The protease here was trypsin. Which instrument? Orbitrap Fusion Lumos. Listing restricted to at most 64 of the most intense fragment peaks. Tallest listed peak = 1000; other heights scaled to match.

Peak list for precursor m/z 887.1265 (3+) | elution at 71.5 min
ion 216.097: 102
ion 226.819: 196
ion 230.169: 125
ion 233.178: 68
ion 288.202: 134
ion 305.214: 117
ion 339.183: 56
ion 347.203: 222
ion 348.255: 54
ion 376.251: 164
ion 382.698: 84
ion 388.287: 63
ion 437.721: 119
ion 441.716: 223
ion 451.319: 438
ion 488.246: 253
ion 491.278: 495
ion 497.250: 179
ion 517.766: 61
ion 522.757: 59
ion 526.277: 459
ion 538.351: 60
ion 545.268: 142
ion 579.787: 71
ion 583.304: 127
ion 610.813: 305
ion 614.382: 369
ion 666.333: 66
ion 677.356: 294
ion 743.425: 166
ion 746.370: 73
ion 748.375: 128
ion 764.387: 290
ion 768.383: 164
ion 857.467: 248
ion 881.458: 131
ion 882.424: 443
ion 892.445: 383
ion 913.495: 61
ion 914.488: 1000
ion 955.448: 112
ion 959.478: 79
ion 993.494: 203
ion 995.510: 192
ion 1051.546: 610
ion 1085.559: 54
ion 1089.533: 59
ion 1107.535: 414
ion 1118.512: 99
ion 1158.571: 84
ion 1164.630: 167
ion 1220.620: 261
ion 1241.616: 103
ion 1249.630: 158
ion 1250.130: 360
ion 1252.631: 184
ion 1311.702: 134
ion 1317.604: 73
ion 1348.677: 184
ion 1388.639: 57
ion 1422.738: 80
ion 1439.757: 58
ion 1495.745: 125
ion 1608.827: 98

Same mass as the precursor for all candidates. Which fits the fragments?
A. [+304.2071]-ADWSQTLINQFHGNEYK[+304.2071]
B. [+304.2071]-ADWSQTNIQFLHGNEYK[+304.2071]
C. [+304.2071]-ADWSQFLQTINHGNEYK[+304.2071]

Pick B, [+304.2071]-ADWSQTNIQFLHGNEYK[+304.2071]. Matched b and y ions by option: 14 for A, 21 for B and 14 for C.

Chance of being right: 0.99
Matched peaks: 216.097 = internal SQ, 305.214 = cleaved tag, 348.255 = a1, 376.251 = b1, 451.319 = y1, 491.278 = b2, 517.766 = y6-17^2+, 526.277 = y6^2+, 614.382 = y2, 677.356 = b3, 743.425 = y3, 746.370 = b4-18, 764.387 = b4, 857.467 = y4, 881.458 = precursor-17^3+, 892.445 = b5, 914.488 = y5, 993.494 = b6, 1051.546 = y6, 1089.533 = b7-18, 1107.535 = b7, 1164.630 = y7, 1220.620 = b8, 1311.702 = y8, 1348.677 = b9, 1422.738 = y9-17, 1439.757 = y9, 1495.745 = b10, 1608.827 = b11